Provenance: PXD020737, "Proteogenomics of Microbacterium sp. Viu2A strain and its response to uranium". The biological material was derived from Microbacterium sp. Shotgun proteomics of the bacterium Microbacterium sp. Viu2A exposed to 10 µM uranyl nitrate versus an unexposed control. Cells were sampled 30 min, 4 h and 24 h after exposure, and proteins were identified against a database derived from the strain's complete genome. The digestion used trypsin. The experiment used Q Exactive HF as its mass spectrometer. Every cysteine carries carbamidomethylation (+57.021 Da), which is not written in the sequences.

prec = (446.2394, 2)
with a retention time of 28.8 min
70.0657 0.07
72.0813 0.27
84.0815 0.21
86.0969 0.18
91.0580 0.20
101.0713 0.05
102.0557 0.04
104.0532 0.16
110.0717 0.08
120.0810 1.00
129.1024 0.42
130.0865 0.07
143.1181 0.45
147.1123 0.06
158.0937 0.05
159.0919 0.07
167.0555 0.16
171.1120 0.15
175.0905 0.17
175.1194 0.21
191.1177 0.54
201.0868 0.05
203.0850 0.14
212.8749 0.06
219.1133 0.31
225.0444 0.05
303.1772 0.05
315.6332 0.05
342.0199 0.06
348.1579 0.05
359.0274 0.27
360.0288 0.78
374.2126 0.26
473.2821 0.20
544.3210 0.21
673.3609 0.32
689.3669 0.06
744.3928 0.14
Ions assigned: {"175.1194": "y1 +R", "303.1772": "y3 +AG", "374.2126": "y4 +A", "473.2821": "y5 +V", "544.3210": "y6 +A", "673.3609": "y7 +E", "744.3928": "y8 +A", "219.1133": "b2 +FA", "348.1579": "b3 +E", "158.0937": "y1-NH3", "191.1177": "a2", "143.1181": "internal AV-CO", "171.1120": "internal AV", "201.0868": "internal AE", "72.0813": "imm(V)", "102.0557": "imm(E)", "120.0810": "imm(F)"}
Top candidate: FAEAVAAGR [firm, 99%]
PTMs: none
Chemical formula: C39H62N12O12
Error: +3.6 ppm
Share of listed intensity explained: 56%
Bond coverage: 7 of 8
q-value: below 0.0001
Observed mass: 890.464 Da
Residues whose order the peaks leave open: A7-G8